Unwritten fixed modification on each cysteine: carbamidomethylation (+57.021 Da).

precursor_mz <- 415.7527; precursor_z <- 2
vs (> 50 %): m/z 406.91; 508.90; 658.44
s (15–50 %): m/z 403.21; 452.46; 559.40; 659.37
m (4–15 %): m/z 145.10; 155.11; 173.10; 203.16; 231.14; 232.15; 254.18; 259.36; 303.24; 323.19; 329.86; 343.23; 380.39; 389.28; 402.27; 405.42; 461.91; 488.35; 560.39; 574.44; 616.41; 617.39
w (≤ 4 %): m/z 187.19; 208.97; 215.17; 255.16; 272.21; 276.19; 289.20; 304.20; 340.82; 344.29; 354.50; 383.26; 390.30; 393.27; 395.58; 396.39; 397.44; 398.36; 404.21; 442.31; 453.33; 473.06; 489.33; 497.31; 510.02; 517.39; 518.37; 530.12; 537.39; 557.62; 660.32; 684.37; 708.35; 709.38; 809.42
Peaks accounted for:
145.10  a2
155.11  b2-H2O
173.10  b2
254.18  b3-H2O
272.21  b3
276.19  y2
329.86  y6 2+
343.23  b4
389.28  y3
390.30  y3 iso1
406.91  p-H2O 2+
442.31  b5
488.35  y4
489.33  y4 iso1
537.39  b6-H2O
559.40  y5
560.39  y5 iso1
658.44  y6
659.37  y6 iso1
Proposed peptide: ATVAVLEK
Confidence in the match: secure, 99%
Mods: none
Elemental formula: C37H67N9O12
Theoretical neutral mass: 829.4909 Da
Precursor error: -0.1 ppm
Bonds covered: 5 of 7
Protein match: SAM-dependent MTase RsmB/NOP-type domain-containing protein (CHLRE_06g273413v5, A0A2K3DNJ8)
Neutral mass: 829.491 Da

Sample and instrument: In terms of species, the sample is from Chlamydomonas reinhardtii. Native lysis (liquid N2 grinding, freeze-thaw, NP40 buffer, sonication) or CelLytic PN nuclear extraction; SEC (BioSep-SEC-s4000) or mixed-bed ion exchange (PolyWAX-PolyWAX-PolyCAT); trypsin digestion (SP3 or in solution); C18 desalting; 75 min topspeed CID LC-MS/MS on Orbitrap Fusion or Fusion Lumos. Sample conditions: run type: fraction series; strain: UTEX 2337 (cell wall-less); material: whole cells; extract: nuclear extract (CelLytic PN kit); method: size exclusion fractionation (BioSep-SEC-s4000), Orbitrap Fusion; fraction: 27. Proteolysis was carried out with trypsin. Fragment m/z values are accurate only to about 0.5.